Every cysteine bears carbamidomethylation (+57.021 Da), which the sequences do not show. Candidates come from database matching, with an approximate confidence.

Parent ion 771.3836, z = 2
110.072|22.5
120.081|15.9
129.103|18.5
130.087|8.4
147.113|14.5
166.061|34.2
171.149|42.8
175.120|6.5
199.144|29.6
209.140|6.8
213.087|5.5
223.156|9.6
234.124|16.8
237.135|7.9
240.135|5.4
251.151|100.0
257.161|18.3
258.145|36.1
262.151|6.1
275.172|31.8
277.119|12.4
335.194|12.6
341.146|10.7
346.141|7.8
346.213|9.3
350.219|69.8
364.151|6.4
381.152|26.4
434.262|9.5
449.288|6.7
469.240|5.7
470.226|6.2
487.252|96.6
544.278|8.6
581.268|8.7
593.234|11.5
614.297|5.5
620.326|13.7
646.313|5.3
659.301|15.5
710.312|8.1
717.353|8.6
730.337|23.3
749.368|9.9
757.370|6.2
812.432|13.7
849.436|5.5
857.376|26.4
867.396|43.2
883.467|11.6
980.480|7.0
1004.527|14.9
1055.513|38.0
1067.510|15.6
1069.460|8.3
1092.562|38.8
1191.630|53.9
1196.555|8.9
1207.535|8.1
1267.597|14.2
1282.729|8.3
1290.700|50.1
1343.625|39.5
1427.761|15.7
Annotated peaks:
* 110.07 = immonium H
* 120.08 = immonium F
* 129.10 = y1-H2O
* 130.09 = y1-NH3
* 147.11 = y1
* 171.15 = a2
* 199.14 = b2
* 213.09 = int(DP)
* 223.16 = int(IH-CO)
* 251.15 = int(IH)
* 257.16 = y2-H2O
* 258.15 = y2-NH3
* 275.17 = y2
* 277.12 = int(FE)
* 341.15 = int(PDQ)
* 346.14 = int(FES-H2O)
* 346.21 = b3
* 364.15 = int(FES)
* 381.15 = int(HAGD)
* 469.24 = y4-H2O
* 470.23 = y4-NH3
* 487.25 = y4
* 544.28 = b5-H2O
* 659.30 = y6
* 730.34 = y7
* 812.43 = b7
* 867.40 = y8
* 883.47 = b8
* 980.48 = y9
* 1055.51 = b10
* 1067.51 = y10
* 1196.56 = y11
* 1267.60 = b12
* 1343.63 = y12
Suggested sequence: VVFESIHAGDPDQK
Probability: 99%
Next best: nothing close
Modified residues: none; Molecular formula: C68H104N18O23; Calculated monoisotopic mass: 1540.7522 Da; Share of listed intensity explained: 61%; Backbone bonds with an ion: 10 of 13; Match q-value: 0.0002; Source protein: Modulator of FtsH protease HflK (hflK1, A0ABY3Z932); Position in protein: 234-247; Precursor neutral mass: 1540.753 Da

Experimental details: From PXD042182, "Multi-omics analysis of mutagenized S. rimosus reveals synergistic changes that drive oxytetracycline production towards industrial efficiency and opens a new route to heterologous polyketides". The sample was obtained from Streptomyces rimosus subsp. rimosus. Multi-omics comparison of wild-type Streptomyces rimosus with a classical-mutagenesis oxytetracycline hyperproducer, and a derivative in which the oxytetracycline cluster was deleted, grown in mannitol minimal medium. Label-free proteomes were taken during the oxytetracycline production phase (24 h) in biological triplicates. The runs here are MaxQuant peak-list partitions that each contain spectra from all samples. Sample details: material: cells. Digestion protease: trypsin. Measurements were performed with Q Exactive HF as the instrument. Charge deconvolution was applied to those fragments whose charge was readable.